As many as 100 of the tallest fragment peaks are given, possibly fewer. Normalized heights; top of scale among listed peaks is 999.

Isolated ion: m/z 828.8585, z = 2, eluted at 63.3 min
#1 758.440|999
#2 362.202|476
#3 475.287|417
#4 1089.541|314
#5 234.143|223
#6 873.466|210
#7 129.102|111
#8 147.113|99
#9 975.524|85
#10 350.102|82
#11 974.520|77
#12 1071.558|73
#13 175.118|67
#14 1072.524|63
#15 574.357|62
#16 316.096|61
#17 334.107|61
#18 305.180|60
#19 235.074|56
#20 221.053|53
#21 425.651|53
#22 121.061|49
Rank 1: M[Oxidation]SDSMDTDPSVLGASK
Probability: 65%
Lower-ranked matches: MSDSM[Oxidation]DTDPSVLGASK [35%]
The doubt is over which residue is modified.
From protein: Ras-related protein Rab-3B (Rab3b, Q9CZT8); Position in protein: 187-202; Organism: Mus musculus; Precursor neutral mass: 1655.702 Da
Ion assignments (top candidate):
y8+	758.440
y4+	362.202
y5+	475.287
y11+	1089.541
y2+	234.143
y9+	873.466
y1-H2O+	129.102
y1+	147.113
y10+ iso1	975.524
b3+	350.102
y10+	974.520
y11-NH3+	1072.524
y6+	574.357
internal DSM-H2O	316.096
internal DSM	334.107
y3+	305.180
b2+	235.074

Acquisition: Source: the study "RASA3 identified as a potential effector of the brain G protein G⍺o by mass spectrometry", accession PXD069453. The sample was taken from Mus musculus. The sample: material: whole brain lysate immunoprecipitate; treatment: anti-Gαo IP, GDP; dose: 100 µM nucleotide; extract: gel plug in-gel tryptic digest. The peptides come from proteins digested with trypsin. The instrument used was Q Exactive Plus.